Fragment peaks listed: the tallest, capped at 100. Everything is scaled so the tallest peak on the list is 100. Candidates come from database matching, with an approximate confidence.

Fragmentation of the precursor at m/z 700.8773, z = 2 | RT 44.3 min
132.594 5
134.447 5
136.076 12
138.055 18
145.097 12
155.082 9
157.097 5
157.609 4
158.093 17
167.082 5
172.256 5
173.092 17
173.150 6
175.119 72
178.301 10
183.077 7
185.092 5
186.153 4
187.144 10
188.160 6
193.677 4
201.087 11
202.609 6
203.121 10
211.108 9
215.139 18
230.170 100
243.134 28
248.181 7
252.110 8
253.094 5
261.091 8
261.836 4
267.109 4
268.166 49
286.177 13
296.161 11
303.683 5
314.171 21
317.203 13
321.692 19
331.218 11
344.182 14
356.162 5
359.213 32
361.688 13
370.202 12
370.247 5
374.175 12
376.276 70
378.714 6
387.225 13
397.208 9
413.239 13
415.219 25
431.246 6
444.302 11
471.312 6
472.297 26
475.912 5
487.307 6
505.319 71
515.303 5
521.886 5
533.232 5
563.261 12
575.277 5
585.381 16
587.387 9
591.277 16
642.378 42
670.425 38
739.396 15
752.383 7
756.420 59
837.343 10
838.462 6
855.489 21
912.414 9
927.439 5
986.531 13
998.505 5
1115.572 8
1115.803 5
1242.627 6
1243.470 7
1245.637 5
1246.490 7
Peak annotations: 376.28 -> y1, 505.32 -> y2, 642.38 -> y3, 756.42 -> y4, 855.49 -> y5, 986.53 -> y6, 1115.57 -> y7, 173.09 -> b2, 286.18 -> b3, 415.22 -> b4, 487.31 -> y2-H2O, 739.40 -> y4-NH3, 838.46 -> y5-NH3, 155.08 -> b2-H2O, 268.17 -> b3-H2O, 397.21 -> b4-H2O, 145.10 -> a2, 387.23 -> a4, 344.18 -> int. TLE, 356.16 -> int. LEM-H2O, 374.18 -> int. LEM, 230.17 -> intact tag
Suggested sequence: ATLEMVNHEK(tmt) 99%
Mods: a TMT 6/10/11-plex tag on K10; Formula: C57[13C]4H102N15[15N]O19S; Calculated mass: 1399.7332 Da; Precursor mass error: +4.9 ppm; Bonds covered: 8 of 9; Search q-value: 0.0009; Taxon: Mus musculus; Neutral mass: 1399.740 Da

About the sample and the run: Derived from Mus musculus. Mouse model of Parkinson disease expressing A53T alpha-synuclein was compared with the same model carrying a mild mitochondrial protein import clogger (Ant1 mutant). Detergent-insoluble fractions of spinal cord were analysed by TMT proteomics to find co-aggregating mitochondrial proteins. Experimental condition: material: spinal cord, Triton X-100 insoluble fraction; extract: 0.5% Triton X-100 insoluble fraction. The protein sample was treated with trypsin for digestion. Instrument of acquisition: Orbitrap Fusion Lumos.